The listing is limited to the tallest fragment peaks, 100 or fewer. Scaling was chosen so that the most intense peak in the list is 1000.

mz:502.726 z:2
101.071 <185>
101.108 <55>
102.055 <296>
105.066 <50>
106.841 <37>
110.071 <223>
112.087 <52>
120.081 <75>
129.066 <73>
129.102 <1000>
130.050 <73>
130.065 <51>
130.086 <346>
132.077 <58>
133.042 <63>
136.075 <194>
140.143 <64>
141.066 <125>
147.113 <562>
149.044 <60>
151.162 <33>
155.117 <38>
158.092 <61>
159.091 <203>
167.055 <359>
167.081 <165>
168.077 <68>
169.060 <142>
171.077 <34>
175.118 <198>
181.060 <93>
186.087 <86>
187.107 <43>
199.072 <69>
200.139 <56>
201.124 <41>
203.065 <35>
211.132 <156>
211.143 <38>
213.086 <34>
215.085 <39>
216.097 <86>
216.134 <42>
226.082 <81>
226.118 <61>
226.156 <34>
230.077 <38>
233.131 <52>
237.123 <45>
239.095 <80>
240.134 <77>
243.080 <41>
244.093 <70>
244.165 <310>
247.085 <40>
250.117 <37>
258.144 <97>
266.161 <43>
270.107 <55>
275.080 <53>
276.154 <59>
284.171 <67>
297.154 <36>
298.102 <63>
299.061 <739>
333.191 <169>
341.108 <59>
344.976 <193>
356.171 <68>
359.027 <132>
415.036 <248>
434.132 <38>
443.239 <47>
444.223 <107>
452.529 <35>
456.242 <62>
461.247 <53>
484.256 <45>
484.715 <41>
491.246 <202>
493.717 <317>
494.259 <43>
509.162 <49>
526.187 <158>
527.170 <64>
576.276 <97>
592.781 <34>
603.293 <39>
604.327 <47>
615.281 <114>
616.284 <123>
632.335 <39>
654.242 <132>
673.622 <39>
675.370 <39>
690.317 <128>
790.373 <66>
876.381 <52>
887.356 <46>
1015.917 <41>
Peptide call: QGENDQWK [99%]
Mods: none
Formula: C42H61N13O16
Cleavages seen: 7 of 7
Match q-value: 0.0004
From protein: Ribosome-binding protein 1-like (LOC116301044, A0A6P8IH09)
Neutral mass: 1003.437 Da
Matched peaks: [(101.07, "a(1)"), (101.11, "imm. K"), (102.06, "imm. E"), (129.10, "y(1)-H2O"), (130.09, "y(1)-NH3"), (147.11, "y(1)"), (158.09, "a(2)"), (159.09, "imm. W"), (168.08, "b(2)-H2O"), (169.06, "b(2)-NH3"), (186.09, "b(2)"), (298.10, "b(3)-NH3"), (333.19, "y(2)"), (443.24, "y(3)-H2O"), (444.22, "y(3)-NH3"), (461.25, "y(3)"), (493.72, "precursor-H2O++"), (526.19, "b(5)-H2O"), (527.17, "b(5)-NH3"), (576.28, "y(4)"), (654.24, "b(6)-H2O"), (690.32, "y(5)"), (876.38, "y(7)")]

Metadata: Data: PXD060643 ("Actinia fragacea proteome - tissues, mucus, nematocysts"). Species of origin: Actinia fragacea. enzyme=trypsin. These spectra were measured on Q Exactive HF.